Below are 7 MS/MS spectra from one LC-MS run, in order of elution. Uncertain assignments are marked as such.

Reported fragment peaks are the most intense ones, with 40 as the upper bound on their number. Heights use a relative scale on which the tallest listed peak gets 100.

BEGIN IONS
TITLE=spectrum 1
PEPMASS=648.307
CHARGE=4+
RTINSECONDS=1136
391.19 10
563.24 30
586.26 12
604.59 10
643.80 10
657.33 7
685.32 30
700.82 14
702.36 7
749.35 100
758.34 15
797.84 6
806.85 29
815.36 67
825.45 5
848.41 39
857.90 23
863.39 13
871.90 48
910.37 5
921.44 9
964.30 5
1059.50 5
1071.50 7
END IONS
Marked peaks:
391.19,y3 +ESR
563.24,y5 +GD
749.35,y7 +VS
848.41,y8 +V
586.26,b5
685.32,b6 +V
1071.50,b9 +KEE
643.80,b12++ +SGA
700.82,b13++ +N
758.34,b14++ +N[Deamidated]
815.36,b16++ +GG
871.90,b17++ +L
921.44,b18++ +V
806.85,b16-NH3++
863.39,b17-NH3++
657.33,a6
Peptide call: RGDEQVKEESGANN[Deamidated]GGLVVSGDESR - 90%

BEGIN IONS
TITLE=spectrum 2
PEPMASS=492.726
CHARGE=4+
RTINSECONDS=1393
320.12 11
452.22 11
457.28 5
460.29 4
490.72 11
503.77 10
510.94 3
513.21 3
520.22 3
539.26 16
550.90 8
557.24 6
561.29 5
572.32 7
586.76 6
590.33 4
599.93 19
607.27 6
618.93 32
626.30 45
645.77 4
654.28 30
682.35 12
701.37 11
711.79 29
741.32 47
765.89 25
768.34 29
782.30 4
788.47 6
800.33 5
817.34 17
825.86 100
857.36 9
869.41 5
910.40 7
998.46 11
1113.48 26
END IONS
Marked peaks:
452.22,y3 +YNR
539.26,y4 +S
626.30,y5 +S
741.32,y6 +D
869.41,y7 +K
998.46,y8 +E
1113.48,y9 +D
557.24,y9++
654.28,y10++ +H[Carbamidomethyl]
711.79,y11++ +D
768.34,y12++ +L
825.86,y13++ +D
550.90,y13+++
599.93,y14+++ +F
618.93,y15+++ +G
490.72,y8-H2O++
645.77,y10-NH3++
817.34,y13-NH3++
320.12,internal GFD
Peptide call: IGFDLDH[Carbamidomethyl]DEKDSSYNR - 80%; or IGFDLD[Carbamidomethyl]HDEKDSSYNR - 5%

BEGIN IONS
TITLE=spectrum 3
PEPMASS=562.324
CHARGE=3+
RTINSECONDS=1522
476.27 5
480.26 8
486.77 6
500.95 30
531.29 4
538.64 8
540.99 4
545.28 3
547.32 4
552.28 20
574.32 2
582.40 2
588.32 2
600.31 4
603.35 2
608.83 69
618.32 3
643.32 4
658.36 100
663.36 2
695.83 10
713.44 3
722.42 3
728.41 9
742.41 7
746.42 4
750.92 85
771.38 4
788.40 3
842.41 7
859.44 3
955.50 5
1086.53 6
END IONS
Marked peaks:
788.40,y6
859.44,y7 +A
486.77,y8++ +L
552.28,y9++ +M
608.83,y10++ +I
658.36,y11++ +V
750.92,y12++ +K[Carbamidomethyl]
538.64,y13+++ +I
582.40,b5
713.44,b6 +M
643.32,y5-NH3
771.38,y6-NH3
842.41,y7-NH3
955.50,y8-NH3
1086.53,y9-NH3
600.31,y10-NH3++
742.41,y12-NH3++
Peptide call: AIK[Carbamidomethyl]VIMLAQEEARR - 70%

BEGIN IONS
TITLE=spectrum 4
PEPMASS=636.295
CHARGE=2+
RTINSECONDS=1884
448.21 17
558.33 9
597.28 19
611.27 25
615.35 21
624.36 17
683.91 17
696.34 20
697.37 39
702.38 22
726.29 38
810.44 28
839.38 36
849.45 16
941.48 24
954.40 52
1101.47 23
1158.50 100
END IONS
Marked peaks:
448.21,y3 +DE[Carbamidomethyl]K
611.27,y4 +Y
726.29,y5 +D
839.38,y6 +L
954.40,y7 +D
1101.47,y8 +F
1158.50,y9 +G
Peptide call: IGFDLDYDE[Carbamidomethyl]K - 35%; or IGFDLDYD[Carbamidomethyl]EK - 30%; or IGFDLDYDEK[Carbamidomethyl] - 10%

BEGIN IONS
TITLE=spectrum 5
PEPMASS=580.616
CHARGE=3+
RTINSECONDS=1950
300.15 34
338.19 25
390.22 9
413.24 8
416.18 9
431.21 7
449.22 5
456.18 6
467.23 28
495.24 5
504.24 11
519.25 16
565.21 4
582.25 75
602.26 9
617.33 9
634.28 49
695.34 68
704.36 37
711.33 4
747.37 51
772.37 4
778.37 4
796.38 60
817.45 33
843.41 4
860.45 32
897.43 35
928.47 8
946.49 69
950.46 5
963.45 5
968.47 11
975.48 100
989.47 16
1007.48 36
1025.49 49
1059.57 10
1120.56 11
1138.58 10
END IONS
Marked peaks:
338.19,y2 +YR
467.23,y3 +E
582.25,y4 +D
695.34,y5 +L
796.38,y6 +T
897.43,y7 +T
449.22,y7++
968.47,y8 +A
1025.49,y9 +G
1138.58,y10 +I
300.15,b3 +GEL
602.26,b5 +QC[Propionamide]
772.37,b7 +IG
843.41,b8 +A
950.46,y8-H2O
1007.48,y9-H2O
1120.56,y10-H2O
Peptide call: GELQC[Propionamide]IGATTLDEYR - 35%; or GELQC[Propionamide]IGATTIDEYR - 35%

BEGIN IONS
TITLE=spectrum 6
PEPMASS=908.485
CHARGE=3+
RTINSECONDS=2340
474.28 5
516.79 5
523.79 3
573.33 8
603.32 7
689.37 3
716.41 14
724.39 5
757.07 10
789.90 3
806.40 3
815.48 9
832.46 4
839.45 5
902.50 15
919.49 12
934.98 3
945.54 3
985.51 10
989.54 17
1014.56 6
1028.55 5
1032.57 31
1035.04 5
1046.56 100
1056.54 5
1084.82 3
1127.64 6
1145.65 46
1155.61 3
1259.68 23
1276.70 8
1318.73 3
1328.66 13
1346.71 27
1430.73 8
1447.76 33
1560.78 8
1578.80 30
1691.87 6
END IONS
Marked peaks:
474.28,y4
603.32,y5 +E
716.41,y6 +I
815.48,y7 +V
902.50,y8 +S
989.54,y9 +S
1046.56,y10 +G
523.79,y10++
1259.68,y12 +NV
1346.71,y13 +S
1447.76,y14 +T
724.39,y14++
1691.87,y16 +IM
806.40,b7
919.49,b8 +L
1032.57,b9 +L
516.79,b9++
1145.65,b10 +I
573.33,b10++
1276.70,b11 +M
689.37,b12++ +T
839.45,b15++ +SNV
1028.55,y10-H2O
1430.73,y14-NH3
1014.56,b9-H2O
1127.64,b10-H2O
Peptide call: TVDFKNTLLIMTSNVGSSVIEK[Carbamidomethyl]GGR - 70%

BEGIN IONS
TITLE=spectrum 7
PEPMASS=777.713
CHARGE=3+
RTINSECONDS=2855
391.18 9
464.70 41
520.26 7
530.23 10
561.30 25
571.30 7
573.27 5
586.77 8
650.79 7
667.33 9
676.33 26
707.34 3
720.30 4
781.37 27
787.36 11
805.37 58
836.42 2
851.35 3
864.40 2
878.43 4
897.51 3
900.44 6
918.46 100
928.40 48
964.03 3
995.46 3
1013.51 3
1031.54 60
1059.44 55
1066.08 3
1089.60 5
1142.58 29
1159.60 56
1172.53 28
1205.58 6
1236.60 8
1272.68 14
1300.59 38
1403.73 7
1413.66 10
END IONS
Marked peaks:
561.30,y5
676.33,y6 +D
805.37,y7 +E
918.46,y8 +L
1031.54,y9 +I
1159.60,y10 +Q
1272.68,y11 +L
1403.73,y12 +M
520.26,b5
781.37,b7 +FN
391.18,b7++
928.40,b8 +M[Oxidation]
464.70,b8++
1059.44,b9 +M
530.23,b9++
1172.53,b10 +L
586.77,b10++
1300.59,b11 +Q
650.79,b11++
1413.66,b12 +I
707.34,b12++
787.36,y7-H2O
900.44,y8-H2O
1142.58,y10-NH3
571.30,y10-H2O++
864.40,b8-CH4SO
1236.60,b11-CH4SO
573.27,internal PDVFN
720.30,internal PDVFNM[Oxidation]
Peptide call: AHPDVFNM[Oxidation]MLQILEDGRLTD - 99%

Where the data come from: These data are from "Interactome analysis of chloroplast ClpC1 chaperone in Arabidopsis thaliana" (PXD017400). The sample derives from Arabidopsis thaliana. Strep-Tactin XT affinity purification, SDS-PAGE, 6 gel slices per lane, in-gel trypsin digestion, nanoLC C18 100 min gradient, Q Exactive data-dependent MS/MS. Experimental condition: material: rosette leaf, StrepTactin affinity eluate. Cleaved with trypsin. Data were collected on Q Exactive.